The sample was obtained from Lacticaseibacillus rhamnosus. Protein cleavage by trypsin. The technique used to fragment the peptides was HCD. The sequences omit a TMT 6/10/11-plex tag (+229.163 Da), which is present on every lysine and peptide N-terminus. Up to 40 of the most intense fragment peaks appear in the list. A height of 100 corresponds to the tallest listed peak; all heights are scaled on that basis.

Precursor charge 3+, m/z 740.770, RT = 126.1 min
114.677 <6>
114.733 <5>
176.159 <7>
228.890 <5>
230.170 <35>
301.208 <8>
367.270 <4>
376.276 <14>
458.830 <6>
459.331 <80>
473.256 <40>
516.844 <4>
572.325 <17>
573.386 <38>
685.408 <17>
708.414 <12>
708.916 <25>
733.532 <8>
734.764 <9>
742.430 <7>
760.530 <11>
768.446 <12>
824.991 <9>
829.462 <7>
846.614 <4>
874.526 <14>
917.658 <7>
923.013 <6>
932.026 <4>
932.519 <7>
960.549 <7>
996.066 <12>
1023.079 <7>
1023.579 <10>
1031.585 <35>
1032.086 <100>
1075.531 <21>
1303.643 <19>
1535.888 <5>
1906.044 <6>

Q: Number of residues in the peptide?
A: The peptide has 15 residues.

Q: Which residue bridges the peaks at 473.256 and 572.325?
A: The gap amounts to 99.069; the matching residue is valine (V) at residue mass 99.068.

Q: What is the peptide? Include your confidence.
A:
#1 AGDVIGSMDLDAIKK (99%)

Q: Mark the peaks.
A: y4²⁺ 459.331, b3 473.256, y6²⁺ 573.386, whole tag 230.170, b9 1075.531, b11 1303.643, b4 572.325, b5 685.408, y12²⁺ 874.526, y1 376.276, y10²⁺ 768.446, precursor-H2O³⁺ 734.764, y11²⁺ 824.991, y2 733.532, b1 301.208, y4 917.658, b6 742.430, y14²⁺ 960.549, b7 829.462, b14²⁺ 923.013, y10 1535.888, y5²⁺ 516.844, y3 846.614, y2²⁺ 367.270

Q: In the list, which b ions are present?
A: b1, b3, b4, b5, b6, b7, b9, b11 and b14.

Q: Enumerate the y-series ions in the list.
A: y1, y2, y3, y4, y5, y6, y10, y11, y12 and y14.